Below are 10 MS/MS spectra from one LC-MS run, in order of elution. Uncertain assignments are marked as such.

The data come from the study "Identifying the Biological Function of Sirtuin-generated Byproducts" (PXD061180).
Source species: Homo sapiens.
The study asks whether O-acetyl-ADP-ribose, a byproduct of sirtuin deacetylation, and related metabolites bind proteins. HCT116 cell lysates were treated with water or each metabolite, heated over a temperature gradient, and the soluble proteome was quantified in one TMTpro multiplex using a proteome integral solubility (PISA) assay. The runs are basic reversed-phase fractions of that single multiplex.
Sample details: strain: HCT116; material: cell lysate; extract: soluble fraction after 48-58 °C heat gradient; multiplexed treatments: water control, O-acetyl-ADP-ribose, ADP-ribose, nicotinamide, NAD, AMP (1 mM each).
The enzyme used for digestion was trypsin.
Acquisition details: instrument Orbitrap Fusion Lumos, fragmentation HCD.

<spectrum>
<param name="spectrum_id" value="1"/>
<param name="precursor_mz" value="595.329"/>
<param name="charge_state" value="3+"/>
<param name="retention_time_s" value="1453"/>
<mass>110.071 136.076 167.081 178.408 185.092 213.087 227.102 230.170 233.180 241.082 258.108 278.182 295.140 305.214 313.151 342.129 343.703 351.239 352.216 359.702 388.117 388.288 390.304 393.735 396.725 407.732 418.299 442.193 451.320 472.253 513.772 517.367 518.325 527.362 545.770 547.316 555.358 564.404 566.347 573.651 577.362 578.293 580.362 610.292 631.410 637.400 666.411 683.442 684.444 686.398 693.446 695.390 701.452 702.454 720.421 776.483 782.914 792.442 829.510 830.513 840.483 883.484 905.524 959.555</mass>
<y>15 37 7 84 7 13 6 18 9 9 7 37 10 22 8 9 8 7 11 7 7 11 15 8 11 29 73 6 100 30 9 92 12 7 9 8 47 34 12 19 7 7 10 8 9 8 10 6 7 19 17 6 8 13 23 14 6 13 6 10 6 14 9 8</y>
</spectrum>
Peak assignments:
mz,ion
110.071,imm H
258.108,int QE
278.182,b2(2+)
305.214,cleaved tag
343.703,b3(2+)
390.304,a1
407.732,b4(2+)
418.299,b1
451.320,y1
472.253,b5(2+)
527.362,a2
545.770,b6(2+)
555.358,b2
564.404,y2
610.292,b7(2+)
686.398,b3
693.446,y3
776.483,y4-CH4SO
840.483,y4
905.524,y5-CH4SO
Candidate peptides:
1) (tmtpro)-IHMQEM(ox)ELK(tmtpro) with an M+1 precursor | high, 99%

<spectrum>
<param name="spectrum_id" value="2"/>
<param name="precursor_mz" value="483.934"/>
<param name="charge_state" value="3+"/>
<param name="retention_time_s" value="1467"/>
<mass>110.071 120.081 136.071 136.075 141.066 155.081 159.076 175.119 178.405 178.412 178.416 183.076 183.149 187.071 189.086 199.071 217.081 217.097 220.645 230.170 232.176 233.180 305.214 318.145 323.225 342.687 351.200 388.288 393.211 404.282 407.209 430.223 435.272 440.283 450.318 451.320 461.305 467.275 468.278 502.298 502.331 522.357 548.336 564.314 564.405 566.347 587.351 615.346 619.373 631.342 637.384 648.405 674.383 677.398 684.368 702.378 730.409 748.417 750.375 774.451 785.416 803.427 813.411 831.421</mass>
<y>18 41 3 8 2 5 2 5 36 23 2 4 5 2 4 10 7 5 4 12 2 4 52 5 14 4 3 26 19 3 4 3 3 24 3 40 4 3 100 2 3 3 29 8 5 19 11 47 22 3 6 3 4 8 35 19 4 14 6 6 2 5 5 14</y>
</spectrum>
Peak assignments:
mz,ion
120.081,imm F
136.075,imm Y
155.081,int E(-h2o)A-CO
159.076,int AD-CO
183.076,int E(-h2o)A
187.071,int AD
199.071,int SE(-h2o)
305.214,cleaved tag
440.283,a1
451.320,y1
468.278,b1
548.336,y2-H2O
566.347,y2
587.351,a2
615.346,b2
619.373,y3-H2O
637.384,y3
674.383,a3
684.368,b3-H2O
702.378,b3
730.409,y4-H2O
748.417,y4
785.416,a4
813.411,b4
Candidate peptides:
1) (tmtpro)-YFSE(-h2o)ADK(tmtpro) | low, 50%
2) (tmtpro)-YFSEAD(-h2o)K(tmtpro) | very low, 35%

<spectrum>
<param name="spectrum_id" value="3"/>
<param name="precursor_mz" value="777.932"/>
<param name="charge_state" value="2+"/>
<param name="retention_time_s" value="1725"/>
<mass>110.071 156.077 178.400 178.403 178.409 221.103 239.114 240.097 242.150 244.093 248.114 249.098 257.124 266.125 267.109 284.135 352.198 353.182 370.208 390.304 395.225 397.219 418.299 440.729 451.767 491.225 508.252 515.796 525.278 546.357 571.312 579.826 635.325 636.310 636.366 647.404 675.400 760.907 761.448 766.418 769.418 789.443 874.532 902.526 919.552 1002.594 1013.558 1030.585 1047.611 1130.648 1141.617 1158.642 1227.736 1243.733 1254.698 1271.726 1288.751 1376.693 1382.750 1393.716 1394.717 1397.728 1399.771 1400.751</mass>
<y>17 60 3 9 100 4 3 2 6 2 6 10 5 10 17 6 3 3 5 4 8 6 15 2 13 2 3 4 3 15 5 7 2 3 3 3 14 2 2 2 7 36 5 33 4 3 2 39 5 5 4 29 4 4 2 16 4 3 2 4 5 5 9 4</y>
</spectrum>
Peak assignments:
mz,ion
110.071,imm H
156.077,y1
242.150,int LQ
244.093,int EN
257.124,int QQ
266.125,y2-H2O
267.109,y2-NH3
284.135,y2
370.208,int LQQ
390.304,a1
397.219,y3
418.299,b1
508.252,y4-NH3
525.278,y4
546.357,b2
636.310,y5-NH3
647.404,a3
675.400,b3
761.448,a4
766.418,y6
769.418,prec-NH3(2+)
789.443,b4
874.532,a5
902.526,b5
1002.594,a6
1013.558,b6-NH3
1030.585,b6
1130.648,a7
1141.617,b7-NH3
1158.642,b7
1243.733,a8
1254.698,b8-NH3
1271.726,b8
1382.750,b9-NH3
Candidate peptides:
1) (tmtpro)-LQENLQQLQH | high, 99%

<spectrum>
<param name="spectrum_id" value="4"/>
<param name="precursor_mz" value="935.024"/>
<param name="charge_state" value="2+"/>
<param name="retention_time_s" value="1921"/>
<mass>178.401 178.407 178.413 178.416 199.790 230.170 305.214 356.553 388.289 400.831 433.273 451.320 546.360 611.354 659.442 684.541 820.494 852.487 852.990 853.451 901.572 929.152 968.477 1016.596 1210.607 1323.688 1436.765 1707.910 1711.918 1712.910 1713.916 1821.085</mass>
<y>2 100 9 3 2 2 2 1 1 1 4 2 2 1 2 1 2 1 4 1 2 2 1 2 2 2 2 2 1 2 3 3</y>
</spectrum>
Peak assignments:
mz,ion
305.214,cleaved tag
433.273,b1
451.320,y1
546.360,b2
611.354,y2
659.442,b3
853.451,y4
901.572,b5
968.477,y5
1016.596,b6
1210.607,y7
1323.688,y8
1436.765,y9
Candidate peptides:
1) (tmtpro)-QIILEDQNC(cam)K(tmtpro) | fairly high, 90%

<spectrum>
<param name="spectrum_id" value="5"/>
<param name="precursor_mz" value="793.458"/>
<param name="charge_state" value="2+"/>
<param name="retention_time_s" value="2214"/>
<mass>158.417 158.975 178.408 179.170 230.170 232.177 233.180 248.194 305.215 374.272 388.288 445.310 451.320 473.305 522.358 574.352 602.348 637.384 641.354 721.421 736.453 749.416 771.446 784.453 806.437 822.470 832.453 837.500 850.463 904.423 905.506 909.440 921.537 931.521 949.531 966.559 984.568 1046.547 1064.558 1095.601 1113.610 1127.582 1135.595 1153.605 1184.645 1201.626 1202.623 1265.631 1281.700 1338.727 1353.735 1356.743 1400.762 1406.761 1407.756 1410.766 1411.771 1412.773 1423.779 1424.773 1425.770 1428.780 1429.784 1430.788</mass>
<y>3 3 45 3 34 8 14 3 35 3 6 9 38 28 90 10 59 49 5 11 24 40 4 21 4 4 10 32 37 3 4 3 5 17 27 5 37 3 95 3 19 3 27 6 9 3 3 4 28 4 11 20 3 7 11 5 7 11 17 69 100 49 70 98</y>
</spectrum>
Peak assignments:
mz,ion
305.215,cleaved tag
374.272,a1
445.310,a2
451.320,y1
473.305,b2
522.358,y2
574.352,a3
602.348,b3
637.384,y3
721.421,a4
736.453,y4
749.416,b4
784.453,prec-H2O(2+)
822.470,a5
832.453,b5-H2O
837.500,y5
850.463,b5
921.537,a6
931.521,b6-H2O
949.531,b6
966.559,y6-H2O
984.568,y6
1046.547,b7-H2O
1064.558,b7
1095.601,y7-H2O
1113.610,y7
1135.595,b8
1184.645,y8
Candidate peptides:
1) (tmtpro)-PAEFTVDAK(tmtpro) | high, 99%

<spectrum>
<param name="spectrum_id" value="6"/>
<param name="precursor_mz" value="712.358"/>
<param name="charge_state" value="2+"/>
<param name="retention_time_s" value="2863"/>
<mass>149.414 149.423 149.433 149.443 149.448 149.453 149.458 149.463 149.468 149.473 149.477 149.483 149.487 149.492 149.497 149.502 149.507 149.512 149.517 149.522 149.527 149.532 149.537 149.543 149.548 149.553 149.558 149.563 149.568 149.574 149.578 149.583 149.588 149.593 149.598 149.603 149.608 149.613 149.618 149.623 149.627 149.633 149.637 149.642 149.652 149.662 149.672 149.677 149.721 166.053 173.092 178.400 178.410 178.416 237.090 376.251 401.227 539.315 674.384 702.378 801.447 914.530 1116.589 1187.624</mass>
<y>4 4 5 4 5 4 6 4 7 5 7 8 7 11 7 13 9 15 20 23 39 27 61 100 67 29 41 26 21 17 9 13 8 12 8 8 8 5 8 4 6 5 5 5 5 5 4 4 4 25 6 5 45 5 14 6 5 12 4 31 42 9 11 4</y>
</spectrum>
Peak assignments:
mz,ion
166.053,y1
173.092,y2-CH4SO
237.090,y2
376.251,b1
539.315,b2
674.384,a3
702.378,b3
801.447,b4
914.530,b5
1116.589,b7
1187.624,b8
Candidate peptides:
1) (tmtpro)-AYYVLSDAAM(ox) | high, 99%

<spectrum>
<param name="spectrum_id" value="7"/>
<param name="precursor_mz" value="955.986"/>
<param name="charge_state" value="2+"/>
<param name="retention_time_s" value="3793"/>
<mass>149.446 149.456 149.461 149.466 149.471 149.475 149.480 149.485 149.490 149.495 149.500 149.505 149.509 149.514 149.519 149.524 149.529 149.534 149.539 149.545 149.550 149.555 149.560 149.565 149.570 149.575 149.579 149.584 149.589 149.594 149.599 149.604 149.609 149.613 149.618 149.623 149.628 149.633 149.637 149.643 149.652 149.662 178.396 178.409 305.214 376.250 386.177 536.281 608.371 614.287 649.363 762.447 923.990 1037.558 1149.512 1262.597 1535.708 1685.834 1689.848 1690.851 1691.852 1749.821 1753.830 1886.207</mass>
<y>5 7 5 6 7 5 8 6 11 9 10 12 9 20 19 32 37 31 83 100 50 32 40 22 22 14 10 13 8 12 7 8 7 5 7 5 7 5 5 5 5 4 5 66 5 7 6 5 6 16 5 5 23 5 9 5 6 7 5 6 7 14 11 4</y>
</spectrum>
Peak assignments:
mz,ion
305.214,cleaved tag
376.250,b1
386.177,y3
536.281,b2
614.287,y5
649.363,b3
762.447,b4
1149.512,y10
1262.597,y11
1535.708,y13
Candidate peptides:
1) (tmtpro)-AC(cam)LISLGYDVEND(-h2o)R | very low, 35%

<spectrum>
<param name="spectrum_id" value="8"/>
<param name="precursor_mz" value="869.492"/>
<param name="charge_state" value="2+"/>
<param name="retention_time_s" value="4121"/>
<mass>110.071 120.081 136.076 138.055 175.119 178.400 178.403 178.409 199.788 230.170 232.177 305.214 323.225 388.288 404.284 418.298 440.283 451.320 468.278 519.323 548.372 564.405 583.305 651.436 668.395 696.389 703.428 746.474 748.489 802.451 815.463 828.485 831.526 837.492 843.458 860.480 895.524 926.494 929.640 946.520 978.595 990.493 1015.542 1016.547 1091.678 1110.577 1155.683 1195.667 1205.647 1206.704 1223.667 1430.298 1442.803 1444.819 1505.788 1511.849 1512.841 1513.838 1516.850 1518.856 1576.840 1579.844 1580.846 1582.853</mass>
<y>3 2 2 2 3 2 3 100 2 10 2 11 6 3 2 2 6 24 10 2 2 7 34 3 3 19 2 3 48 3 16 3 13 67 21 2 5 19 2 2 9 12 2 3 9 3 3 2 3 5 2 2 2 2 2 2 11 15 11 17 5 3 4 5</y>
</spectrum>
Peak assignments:
mz,ion
120.081,imm F
136.076,imm Y
305.214,cleaved tag
440.283,a1
451.320,y1
468.278,b1
564.405,y2
583.305,b2
651.436,y3
668.395,a3
696.389,b3
748.489,y4
815.463,a4
831.526,y5-CH4SO
837.492,prec-CH4SO(2+)
843.458,b4
860.480,prec-H2O(2+)
895.524,y5
926.494,b5-CH4SO
978.595,y6-CH4SO
990.493,b5
1091.678,y7-CH4SO
1110.577,b7-CH4SO
1155.683,y7
1206.704,y8-CH4SO
1223.667,b8-CH4SO
Candidate peptides:
1) (tmtpro)-YDLFM(ox)PSLK(tmtpro) | fairly high, 90%
2) (tmtpro)-YDIFM(ox)PSLK(tmtpro) | very low, 10%

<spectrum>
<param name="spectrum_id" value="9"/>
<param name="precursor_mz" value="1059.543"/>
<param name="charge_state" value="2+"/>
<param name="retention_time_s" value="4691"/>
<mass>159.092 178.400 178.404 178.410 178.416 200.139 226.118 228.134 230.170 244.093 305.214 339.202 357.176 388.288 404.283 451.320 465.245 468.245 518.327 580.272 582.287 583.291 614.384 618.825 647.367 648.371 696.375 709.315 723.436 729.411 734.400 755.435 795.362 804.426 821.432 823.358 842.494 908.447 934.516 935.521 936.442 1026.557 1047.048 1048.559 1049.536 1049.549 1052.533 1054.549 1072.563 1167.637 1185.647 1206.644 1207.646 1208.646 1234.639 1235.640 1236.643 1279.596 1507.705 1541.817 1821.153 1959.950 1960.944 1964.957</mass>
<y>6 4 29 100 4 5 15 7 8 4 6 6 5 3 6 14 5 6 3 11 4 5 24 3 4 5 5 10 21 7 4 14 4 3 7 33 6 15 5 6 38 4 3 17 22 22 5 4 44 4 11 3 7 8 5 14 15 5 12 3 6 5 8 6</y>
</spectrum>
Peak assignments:
mz,ion
159.092,imm W
305.214,cleaved tag
404.283,b1
518.327,b2
647.367,b3
734.400,b4
821.432,b5
934.516,b6
1048.559,b7
1206.644,a8
1234.639,b8
Candidate peptides:
1) (tmtpro)-VNESSLNWPQLENIGN | medium, 80%

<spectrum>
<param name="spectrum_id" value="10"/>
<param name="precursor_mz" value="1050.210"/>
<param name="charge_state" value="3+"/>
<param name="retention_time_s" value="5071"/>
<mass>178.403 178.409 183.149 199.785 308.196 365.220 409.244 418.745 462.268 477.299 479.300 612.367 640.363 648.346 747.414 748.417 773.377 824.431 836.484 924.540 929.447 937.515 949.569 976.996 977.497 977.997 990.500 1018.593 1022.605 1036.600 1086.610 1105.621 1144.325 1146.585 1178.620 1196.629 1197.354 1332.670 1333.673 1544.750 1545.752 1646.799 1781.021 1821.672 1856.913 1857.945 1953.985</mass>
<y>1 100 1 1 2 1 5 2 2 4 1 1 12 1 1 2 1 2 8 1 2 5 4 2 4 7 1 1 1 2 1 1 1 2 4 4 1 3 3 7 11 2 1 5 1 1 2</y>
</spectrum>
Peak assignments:
mz,ion
308.196,int PPL
409.244,int PPLT
462.268,y4
477.299,b2
612.367,a3
640.363,b3
648.346,y5
747.414,y6
836.484,b5
949.569,b6
976.996,y17(2+)
990.500,y8
1018.593,b7-H2O
1036.600,b7
1146.585,y10
1178.620,b8-H2O
1196.629,b8
1332.670,y11
1333.673,y11+i
1544.750,y13
1545.752,y13+i
Candidate peptides:
1) (tmtpro)-TAYPVISC(cam)PPLTPDWGVQDVWSSLR | high, 99%